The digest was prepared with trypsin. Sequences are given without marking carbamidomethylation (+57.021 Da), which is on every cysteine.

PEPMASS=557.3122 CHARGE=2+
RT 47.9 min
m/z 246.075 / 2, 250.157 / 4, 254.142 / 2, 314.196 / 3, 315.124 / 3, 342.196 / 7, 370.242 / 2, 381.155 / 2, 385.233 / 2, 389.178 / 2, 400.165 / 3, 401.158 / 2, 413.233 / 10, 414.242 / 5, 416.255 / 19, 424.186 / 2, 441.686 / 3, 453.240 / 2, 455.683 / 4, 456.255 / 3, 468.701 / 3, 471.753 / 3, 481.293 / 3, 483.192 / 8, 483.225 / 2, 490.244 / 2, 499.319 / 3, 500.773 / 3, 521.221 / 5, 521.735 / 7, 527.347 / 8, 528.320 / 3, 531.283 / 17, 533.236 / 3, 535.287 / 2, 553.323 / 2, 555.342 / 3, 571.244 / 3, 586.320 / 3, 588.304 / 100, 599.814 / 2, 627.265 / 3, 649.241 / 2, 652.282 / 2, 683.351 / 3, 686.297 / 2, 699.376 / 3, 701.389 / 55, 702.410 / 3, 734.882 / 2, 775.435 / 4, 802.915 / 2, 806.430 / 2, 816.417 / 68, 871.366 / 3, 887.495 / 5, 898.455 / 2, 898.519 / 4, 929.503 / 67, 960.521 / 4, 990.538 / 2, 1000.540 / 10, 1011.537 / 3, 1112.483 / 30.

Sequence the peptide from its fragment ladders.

Since the precursor at m/z 557.3122 has charge 2+, its neutral mass is 1112.610 Da.

Beginning at water plus a proton (19.018), read the y ions from the C-terminus:
y? 416.255: +397.237 = an open gap
y? 531.283: +115.028 = D
y? 588.304: +57.021 = G
y? 701.389: +113.085 = L/I
y? 816.417: +115.028 = D
y? 929.503: +113.086 = L/I
y? 1000.540: +71.037 = A
Step from the last y ion to MH+: 113.08 = L/I

Combined: LALDLGD{397.237}. These steps give only the mass of each gap. Mass does not tell L from I, so L stands for either.

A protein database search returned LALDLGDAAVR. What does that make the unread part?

397.237: AAVR, 397.244 by calculation
Whole peptide: calculated 1112.619 Da, measured 1112.610.

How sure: 0.99
Interpreted peaks: y4 at 416.255, y5 at 531.283, y6 at 588.304, y7 at 701.389, y8 at 816.417, y9 at 929.503, y10 at 1000.540, y10++ at 500.773, b4 at 413.233, y7-H2O++ at 342.196, y9-H2O++ at 456.255